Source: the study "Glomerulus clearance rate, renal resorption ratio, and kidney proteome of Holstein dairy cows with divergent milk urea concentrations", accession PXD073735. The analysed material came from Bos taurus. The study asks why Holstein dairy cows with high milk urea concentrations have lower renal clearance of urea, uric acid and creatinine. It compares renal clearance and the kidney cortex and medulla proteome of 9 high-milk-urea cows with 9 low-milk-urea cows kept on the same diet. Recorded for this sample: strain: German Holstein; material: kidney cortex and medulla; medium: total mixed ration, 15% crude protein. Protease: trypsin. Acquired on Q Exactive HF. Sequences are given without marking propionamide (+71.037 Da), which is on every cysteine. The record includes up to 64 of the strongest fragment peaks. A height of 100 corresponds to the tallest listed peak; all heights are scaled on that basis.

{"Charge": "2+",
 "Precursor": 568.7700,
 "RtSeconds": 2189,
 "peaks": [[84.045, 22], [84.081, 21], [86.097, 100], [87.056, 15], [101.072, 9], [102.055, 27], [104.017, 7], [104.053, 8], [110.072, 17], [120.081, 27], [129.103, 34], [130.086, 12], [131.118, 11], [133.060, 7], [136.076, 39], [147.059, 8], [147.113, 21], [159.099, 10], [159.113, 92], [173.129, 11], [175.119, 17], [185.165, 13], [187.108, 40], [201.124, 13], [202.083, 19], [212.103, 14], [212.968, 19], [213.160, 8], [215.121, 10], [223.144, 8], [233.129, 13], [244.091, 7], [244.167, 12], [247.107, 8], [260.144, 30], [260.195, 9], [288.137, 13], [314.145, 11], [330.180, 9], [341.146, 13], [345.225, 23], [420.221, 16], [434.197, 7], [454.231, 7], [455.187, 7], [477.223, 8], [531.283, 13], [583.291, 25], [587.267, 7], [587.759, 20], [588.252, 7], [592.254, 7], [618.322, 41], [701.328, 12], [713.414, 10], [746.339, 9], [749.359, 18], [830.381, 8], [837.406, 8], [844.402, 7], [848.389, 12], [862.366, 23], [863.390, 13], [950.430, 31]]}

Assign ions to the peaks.
175.12 = y1, 345.23 = y3, 531.28 = y5, 618.32 = y6, 749.36 = y7, 863.39 = y8, 950.43 = y9, 187.11 = b2, 588.25 = b6-H2O, 159.11 = a2, 86.10 = imm L/I, 87.06 = imm N, 104.05 = imm M

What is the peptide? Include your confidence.
SVSNMSADLGR
P(correct): 0.99

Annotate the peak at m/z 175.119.
The peak at m/z 175.119 comes from y1, that is, the last residue (R), charge 1+.

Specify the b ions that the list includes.
b2.